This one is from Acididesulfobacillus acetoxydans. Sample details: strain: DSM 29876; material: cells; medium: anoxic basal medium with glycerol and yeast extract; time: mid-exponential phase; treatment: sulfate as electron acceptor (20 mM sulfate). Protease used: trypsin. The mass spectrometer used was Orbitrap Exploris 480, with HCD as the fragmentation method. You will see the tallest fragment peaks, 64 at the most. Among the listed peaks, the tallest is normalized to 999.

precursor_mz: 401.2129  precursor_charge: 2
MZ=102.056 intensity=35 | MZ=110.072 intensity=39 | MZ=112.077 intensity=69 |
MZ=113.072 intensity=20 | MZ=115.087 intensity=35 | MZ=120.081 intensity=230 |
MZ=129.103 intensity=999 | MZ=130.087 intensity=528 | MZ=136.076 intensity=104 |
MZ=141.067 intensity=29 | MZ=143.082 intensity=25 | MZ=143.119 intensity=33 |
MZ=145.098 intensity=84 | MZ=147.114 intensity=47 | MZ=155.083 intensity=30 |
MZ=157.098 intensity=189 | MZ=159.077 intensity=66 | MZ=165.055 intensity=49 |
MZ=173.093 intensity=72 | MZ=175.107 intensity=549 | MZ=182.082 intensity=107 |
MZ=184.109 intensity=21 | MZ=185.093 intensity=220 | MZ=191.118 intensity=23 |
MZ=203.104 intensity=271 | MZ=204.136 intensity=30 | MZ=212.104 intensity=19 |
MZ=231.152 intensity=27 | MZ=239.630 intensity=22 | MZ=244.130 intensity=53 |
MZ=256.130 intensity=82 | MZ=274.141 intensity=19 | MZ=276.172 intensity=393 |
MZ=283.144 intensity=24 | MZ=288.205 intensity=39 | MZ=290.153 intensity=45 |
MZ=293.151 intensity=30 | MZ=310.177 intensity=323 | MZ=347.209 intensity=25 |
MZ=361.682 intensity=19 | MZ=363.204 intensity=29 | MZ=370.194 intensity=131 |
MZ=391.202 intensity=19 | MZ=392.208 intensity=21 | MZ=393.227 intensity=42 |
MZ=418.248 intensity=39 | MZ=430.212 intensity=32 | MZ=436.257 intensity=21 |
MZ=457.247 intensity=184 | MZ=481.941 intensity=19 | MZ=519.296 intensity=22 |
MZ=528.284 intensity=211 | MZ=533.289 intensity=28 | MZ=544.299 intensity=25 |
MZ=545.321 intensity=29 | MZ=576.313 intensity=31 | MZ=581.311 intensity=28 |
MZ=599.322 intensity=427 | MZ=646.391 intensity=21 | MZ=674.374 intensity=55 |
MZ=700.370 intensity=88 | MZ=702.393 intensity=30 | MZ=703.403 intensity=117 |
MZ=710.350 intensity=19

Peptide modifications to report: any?
Negative.

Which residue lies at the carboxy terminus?
Y = tyrosine.

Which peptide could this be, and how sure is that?
1. TTAAFKY	confident, 99%

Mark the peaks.
int AA-CO at 115.09; imm(F) at 120.08; imm(Y) at 136.08; int AA at 143.08; int TA-CO at 145.10; int TA-H2O at 155.08; int TA at 173.09; a(2) at 175.11; y(1) at 182.08; b(2)-H2O at 185.09; b(2) at 203.10; int TAA at 244.13; b(3)-H2O at 256.13; b(3) at 274.14; int FK at 276.17; int AAF at 290.15; y(2)-NH3 at 293.15; y(2) at 310.18; int AFK at 347.21; int TAAF at 391.20; precursor-H2O^2 at 392.21; int AAFK at 418.25; y(3) at 457.25; y(4) at 528.28; y(5) at 599.32; y(6) at 700.37

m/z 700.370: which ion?
That peak, m/z 700.370, is y(6): the last 6 residues (TAAFKY), charge 1+.

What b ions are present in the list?
b2 and b3.